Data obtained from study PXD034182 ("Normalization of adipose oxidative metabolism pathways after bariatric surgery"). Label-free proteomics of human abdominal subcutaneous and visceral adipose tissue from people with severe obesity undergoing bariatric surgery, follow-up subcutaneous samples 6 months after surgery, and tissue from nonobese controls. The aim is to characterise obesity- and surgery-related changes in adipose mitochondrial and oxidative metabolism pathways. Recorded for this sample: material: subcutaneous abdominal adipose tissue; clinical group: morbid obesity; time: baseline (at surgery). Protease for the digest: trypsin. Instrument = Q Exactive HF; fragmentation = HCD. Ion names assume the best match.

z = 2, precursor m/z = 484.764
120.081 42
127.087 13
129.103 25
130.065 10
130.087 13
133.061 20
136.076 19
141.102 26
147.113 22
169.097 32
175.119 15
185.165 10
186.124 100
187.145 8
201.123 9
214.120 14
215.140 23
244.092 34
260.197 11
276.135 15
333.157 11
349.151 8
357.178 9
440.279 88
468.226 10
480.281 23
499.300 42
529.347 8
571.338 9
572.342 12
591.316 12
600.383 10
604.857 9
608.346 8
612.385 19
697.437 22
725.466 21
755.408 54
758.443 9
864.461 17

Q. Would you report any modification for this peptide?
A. No, there is none to report.

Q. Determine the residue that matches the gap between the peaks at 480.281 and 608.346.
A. A difference of 128.065 is observed; it matches glutamine (Q), residue mass 128.059.

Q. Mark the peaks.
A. {"a2": 186.124, "y6": 755.408, "immonium F": 120.081, "y1-H2O": 129.103, "y4": 480.281, "y1": 147.113, "immonium Y": 136.076, "b2": 214.120, "y1-NH3": 130.087, "y5-NH3": 591.316, "y2": 260.197, "internal-FQG": 333.157, "y5": 608.346, "internal-QGY": 349.151}

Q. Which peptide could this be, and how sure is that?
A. NVFQGYLK
Chance of being right: 99%

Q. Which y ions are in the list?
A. y1, y2, y4, y5 and y6.

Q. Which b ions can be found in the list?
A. b2.